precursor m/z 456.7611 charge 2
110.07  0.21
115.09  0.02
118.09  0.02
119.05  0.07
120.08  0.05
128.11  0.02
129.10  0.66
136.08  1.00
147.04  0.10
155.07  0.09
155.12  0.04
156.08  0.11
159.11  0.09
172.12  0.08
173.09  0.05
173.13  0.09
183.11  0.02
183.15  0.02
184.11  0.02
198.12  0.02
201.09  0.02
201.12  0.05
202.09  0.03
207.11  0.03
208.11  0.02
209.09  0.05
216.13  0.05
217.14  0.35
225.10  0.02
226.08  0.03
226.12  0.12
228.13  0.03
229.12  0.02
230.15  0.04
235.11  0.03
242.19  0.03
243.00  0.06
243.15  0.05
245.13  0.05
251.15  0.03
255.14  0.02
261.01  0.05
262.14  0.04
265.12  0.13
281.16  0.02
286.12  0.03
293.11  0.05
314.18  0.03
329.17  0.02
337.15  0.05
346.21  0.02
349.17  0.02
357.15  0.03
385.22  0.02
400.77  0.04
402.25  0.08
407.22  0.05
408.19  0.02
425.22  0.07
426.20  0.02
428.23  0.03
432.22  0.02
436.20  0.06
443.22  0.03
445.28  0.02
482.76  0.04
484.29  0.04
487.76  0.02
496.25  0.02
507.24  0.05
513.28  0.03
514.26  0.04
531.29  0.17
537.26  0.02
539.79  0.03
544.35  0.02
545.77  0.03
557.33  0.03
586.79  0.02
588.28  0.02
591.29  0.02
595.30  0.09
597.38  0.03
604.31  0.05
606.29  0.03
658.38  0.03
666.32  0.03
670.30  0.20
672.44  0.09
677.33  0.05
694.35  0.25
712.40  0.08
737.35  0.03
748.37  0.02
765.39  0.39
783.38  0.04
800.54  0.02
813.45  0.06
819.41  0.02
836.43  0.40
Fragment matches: 156.08 [y1 +H] | 255.14 [y2 +V] | 484.29 [y4 +TK] | 597.38 [y5 +L] | 712.40 [y6 +D] | 813.45 [y7 +T] | 407.22 [y7++] | 201.12 [b2 +VT] | 658.38 [b6] | 183.11 [b2-H2O] | 173.13 [a2] | 110.07 [imm(H)]
First choice: VTDLTKVH
Conf.: 0.90
Mods: none; Calculated monoisotopic mass: 911.5076 Da; Precursor mass error: +0.0 ppm; Matched intensity: 11%; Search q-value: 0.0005; Measured neutral mass: 911.508 Da
Probable second peptide in the scan: YENKAAYERQV (3+, m/z 457.56): 118.09 [y1] | 293.11 [b2] | 402.25 [y3] | 531.29 [y4] | 606.29 [b5] | 677.33 [b6] | 694.35 [y5] | 765.39 [y6] | 836.43 [y7]

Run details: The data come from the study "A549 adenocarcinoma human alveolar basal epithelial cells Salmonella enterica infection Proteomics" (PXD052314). Species listed for the study: Escherichia coli and Homo sapiens. Recorded for this sample: strain: A549; material: cells. No digest: the peptides were measured without adding a protease. Instrument and fragmentation method: Orbitrap Exploris 480, HCD.